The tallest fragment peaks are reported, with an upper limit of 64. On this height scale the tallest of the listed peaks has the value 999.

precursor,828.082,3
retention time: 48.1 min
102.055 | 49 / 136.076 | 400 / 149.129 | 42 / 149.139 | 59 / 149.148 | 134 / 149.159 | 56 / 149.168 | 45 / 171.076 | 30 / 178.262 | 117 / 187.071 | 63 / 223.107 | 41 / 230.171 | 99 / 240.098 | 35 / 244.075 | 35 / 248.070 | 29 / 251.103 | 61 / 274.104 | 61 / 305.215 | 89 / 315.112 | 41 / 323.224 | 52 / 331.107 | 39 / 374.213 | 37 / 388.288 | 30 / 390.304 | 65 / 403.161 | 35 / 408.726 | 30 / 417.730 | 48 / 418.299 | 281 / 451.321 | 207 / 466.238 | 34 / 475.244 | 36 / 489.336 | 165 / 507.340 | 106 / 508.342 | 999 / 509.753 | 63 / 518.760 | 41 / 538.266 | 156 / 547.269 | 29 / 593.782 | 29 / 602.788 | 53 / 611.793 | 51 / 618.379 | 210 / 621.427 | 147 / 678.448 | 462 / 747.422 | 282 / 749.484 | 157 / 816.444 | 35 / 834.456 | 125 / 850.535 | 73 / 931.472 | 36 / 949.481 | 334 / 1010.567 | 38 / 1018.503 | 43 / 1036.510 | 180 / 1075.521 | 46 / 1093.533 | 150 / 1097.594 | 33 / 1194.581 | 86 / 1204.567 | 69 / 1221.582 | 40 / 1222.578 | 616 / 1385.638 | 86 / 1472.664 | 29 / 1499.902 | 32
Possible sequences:
1) [TMTpro]-IAEESDSGEYSC[Carbamidomethyl]TAGIGK[TMTpro] - 0.99
Mods: a TMTpro tag on the N-terminus, carbamidomethylation on C12 and a TMTpro tag on K18 | Explained intensity: 78% | Bond coverage: 17 of 17 | Protein: Platelet endothelial cell adhesion molecule (Pecam1, Q08481) | Species: Mus musculus | Observed mass: 2481.224 Da | Stretches of unproven order: none
Ions assigned: 102.06 = imm(E), 136.08 = imm(Y), 187.07 = int(GE), 223.11 = int(YS-CO), 248.07 = int(SC[Carbamidomethyl]), 251.10 = int(YS), 274.10 = int(SGE), 305.22 = whole tag, 390.30 = a1, 418.30 = b1, 451.32 = y1, 489.34 = b2, 508.34 = y2, 618.38 = b3, 621.43 = y3, 678.45 = y4, 747.42 = b4, 749.48 = y5, 816.44 = b5-H2O, 834.46 = b5, 850.54 = y6, 931.47 = b6-H2O, 949.48 = b6, 1010.57 = y7, 1018.50 = b7-H2O, 1036.51 = b7, 1075.52 = b8-H2O, 1093.53 = b8, 1097.59 = y8, 1194.58 = a9, 1204.57 = b9-H2O, 1222.58 = b9, 1385.64 = b10, 1472.66 = b11

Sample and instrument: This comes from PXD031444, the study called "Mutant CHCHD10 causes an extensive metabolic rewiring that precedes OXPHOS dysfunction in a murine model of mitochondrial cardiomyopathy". In terms of species, the sample is from Mus musculus. Recorded for this sample: material: heart. Peptides were produced with trypsin as the protease. Run on Orbitrap Fusion Lumos, fragmented with HCD.